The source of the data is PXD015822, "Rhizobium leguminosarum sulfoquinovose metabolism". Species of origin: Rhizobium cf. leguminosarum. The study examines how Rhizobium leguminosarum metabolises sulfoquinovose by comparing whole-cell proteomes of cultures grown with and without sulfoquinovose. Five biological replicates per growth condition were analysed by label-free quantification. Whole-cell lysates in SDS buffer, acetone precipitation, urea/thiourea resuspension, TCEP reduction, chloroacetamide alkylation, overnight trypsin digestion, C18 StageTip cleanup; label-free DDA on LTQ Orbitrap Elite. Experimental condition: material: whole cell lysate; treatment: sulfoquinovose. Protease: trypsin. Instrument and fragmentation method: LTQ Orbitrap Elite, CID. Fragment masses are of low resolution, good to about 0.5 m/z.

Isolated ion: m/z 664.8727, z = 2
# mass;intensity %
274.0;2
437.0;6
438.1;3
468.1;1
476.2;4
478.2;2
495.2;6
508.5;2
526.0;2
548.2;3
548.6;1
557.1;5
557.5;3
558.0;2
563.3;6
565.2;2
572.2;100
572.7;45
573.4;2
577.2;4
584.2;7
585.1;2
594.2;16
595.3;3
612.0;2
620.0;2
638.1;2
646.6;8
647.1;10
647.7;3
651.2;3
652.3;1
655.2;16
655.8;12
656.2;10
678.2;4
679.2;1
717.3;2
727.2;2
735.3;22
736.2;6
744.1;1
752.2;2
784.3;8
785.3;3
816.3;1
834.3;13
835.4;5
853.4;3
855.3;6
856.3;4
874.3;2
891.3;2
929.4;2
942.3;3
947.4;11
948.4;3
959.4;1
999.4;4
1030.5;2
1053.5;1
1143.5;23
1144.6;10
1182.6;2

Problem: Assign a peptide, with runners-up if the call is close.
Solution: {"GQPVLVGTTSIEK": "firm"}

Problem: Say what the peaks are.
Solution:
y4 476.2
y6 678.2
y7 735.3
y8 834.3
y9 947.4
y11 1143.5
y11 2+ 572.2
b5 495.2
b6 594.2
b7 651.2
b8 752.2
b9 853.4
b11 1053.5
b5-NH3 478.2
precursor-H2O 2+ 655.8
b6 13C 595.3
b7 13C 652.3
y6 13C 679.2
y7 13C 736.2
y9 13C 948.4
y11 13C 1144.6

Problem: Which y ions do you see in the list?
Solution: y4, y6, y7, y8, y9 and y11.

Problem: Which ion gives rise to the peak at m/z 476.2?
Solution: Ion: y4. m/z: 476.2. Corresponds to the last 4 residues (SIEK), charge 1+.